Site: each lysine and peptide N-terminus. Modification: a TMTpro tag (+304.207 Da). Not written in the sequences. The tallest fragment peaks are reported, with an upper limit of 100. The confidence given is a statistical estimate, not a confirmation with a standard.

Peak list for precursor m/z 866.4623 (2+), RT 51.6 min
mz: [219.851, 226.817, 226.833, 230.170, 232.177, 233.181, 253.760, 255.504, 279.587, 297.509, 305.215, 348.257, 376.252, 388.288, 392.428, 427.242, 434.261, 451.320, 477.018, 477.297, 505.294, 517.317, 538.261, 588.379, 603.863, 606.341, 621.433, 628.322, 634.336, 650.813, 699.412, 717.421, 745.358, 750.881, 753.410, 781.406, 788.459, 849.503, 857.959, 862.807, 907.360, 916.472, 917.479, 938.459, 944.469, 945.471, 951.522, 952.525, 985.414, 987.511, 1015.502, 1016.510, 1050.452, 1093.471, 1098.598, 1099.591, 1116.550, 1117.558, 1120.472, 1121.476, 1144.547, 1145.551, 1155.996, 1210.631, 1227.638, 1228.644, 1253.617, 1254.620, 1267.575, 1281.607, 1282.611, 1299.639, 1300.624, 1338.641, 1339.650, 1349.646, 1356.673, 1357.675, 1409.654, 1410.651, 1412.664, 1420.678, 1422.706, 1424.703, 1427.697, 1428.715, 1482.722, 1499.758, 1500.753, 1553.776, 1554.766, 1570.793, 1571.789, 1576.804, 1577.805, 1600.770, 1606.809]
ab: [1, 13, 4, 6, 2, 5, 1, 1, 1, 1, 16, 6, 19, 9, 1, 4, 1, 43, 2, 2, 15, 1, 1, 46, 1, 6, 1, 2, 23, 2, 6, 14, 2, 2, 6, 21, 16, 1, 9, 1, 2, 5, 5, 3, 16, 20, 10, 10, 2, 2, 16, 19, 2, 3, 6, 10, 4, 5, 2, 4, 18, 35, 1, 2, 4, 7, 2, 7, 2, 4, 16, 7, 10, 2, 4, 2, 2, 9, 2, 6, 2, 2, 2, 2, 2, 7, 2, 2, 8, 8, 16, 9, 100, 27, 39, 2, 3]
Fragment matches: 451.320 [y1], 588.379 [y2], 717.421 [y3], 788.459 [y4], 951.522 [y5], 1098.598 [y6], 1227.638 [y7], 1356.673 [y8], 376.252 [b1], 505.294 [b2], 634.336 [b3], 781.406 [b4], 944.469 [b5], 1015.502 [b6], 1144.547 [b7], 1281.607 [b8], 699.412 [y3-H2O], 1339.650 [y8-NH3], 348.257 [a1], 477.297 [a2], 606.341 [a3], 753.410 [a4], 916.472 [a5], 987.511 [a6], 1116.550 [a7], 1253.617 [a8], 305.215 [tag ion], 917.479 [a5 M+1], 952.525 [y5 M+1], 1016.510 [b6 M+1], 1117.558 [a7 M+1], 1228.644 [y7 M+1]
Sequences that fit:
1. AEEFYAEHK: 0.99
Modifications: only the fixed ones; Elemental formula: C67[13C]14H120N14[15N]4O23; Mass error: -1.4 ppm; Share of listed intensity explained: 45%; Bond coverage: 8 of 8; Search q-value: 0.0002; Taxon: Bdellovibrio bacteriovorus

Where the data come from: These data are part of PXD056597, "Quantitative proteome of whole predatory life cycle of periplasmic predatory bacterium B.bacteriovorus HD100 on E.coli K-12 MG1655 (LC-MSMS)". The sample was taken from Bdellovibrio bacteriovorus HD100. Sample details: strain: HD100 and K-12 MG1655; material: cell pellet; genotype: wild type; medium: Ca/HEPES buffer. For digestion, trypsin was used. Analysis was carried out on Orbitrap Fusion Lumos.